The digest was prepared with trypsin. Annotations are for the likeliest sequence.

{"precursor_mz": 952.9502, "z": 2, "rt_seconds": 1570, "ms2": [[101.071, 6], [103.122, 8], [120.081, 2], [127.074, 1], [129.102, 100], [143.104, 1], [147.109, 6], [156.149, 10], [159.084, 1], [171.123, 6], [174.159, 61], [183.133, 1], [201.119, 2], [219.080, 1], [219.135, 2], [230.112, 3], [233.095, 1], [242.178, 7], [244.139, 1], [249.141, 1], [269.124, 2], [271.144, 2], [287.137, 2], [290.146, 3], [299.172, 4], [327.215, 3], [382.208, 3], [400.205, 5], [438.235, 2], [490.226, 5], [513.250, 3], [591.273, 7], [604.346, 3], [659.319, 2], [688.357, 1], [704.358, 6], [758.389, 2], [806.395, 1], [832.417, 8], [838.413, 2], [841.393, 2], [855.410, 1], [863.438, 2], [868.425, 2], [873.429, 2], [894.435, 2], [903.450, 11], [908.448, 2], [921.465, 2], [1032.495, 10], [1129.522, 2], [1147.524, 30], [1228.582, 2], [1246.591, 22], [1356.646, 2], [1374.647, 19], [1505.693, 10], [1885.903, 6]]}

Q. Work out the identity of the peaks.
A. 290.146 = y2+, 490.226 = y4+, 591.273 = y5+, 704.358 = y6+, 832.417 = y7+, 903.450 = y8+, 1032.495 = y9+, 1147.524 = y10+, 1246.591 = y11+, 1374.647 = y12+, 1505.693 = y13+, 299.172 = b3+, 659.319 = b6+, 758.389 = b7+, 1129.522 = y10-H2O+, 1228.582 = y11-H2O+, 1356.646 = y12-H2O+, 382.208 = b4-H2O+, 513.250 = b5-H2O+, 855.410 = b8-H2O+, 269.124 = internal GQT-H2O, 287.137 = internal GQT, 101.071 = Imm-Q

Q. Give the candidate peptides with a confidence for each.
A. LGQTMQVDEAQLTAEDR
Probability: 0.99
Also possible: n/a

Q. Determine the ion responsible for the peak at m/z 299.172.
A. Peak m/z 299.172 -> b3+: the first 3 residues (LGQ), charge 1+.

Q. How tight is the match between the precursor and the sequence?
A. The calculated m/z is 952.9546, so the error is -4.6 ppm.

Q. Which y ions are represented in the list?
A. y2, y4, y5, y6, y7, y8, y9, y10, y11, y12 and y13.

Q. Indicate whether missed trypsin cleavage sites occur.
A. No site was missed.